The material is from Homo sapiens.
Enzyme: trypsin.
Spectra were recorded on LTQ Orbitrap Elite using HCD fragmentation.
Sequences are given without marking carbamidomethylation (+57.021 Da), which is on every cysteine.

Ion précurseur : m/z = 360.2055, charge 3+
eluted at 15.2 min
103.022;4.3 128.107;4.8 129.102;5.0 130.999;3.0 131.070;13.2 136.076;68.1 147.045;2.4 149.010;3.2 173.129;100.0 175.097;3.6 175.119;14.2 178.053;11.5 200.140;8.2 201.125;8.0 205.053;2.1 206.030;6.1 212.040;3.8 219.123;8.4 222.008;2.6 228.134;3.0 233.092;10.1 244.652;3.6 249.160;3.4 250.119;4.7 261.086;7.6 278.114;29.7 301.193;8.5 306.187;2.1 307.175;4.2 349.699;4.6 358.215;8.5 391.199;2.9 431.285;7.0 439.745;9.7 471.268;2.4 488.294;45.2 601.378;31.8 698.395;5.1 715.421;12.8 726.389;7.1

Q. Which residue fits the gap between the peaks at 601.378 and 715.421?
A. The residue matching the gap of 114.043 is asparagine (N), residue mass 114.043.

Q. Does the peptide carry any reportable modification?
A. No, there is none to report.

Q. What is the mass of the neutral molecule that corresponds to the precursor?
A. From (m/z − 1.00728) × 3 we get 1077.595 Da.

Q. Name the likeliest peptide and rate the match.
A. SLYNLGGAKR, 99%

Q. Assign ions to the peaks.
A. 175.12 [y1 +R]; 488.29 [y5]; 244.65 [y5^2]; 601.38 [y6 +L]; 301.19 [y6^2]; 715.42 [y7 +N]; 358.22 [y7^2]; 439.75 [y8^2 +Y]; 201.13 [b2 +SL]; 471.27 [y5-NH3]; 698.40 [y7-NH3]; 349.70 [y7-NH3^2]; 173.13 [a2]; 200.14 [AK internal]; 228.13 [NL internal]; 250.12 [YN-CO internal]; 278.11 [YN internal]; 391.20 [LYN internal]; 136.08 [imm(Y)]

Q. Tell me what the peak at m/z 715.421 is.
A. m/z 715.421: y7, the last 7 residues (NLGGAKR), charge 1+.

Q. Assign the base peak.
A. m/z 173.129 corresponds to a2, i.e. the first 2 residues (SL), charge 1+, minus CO.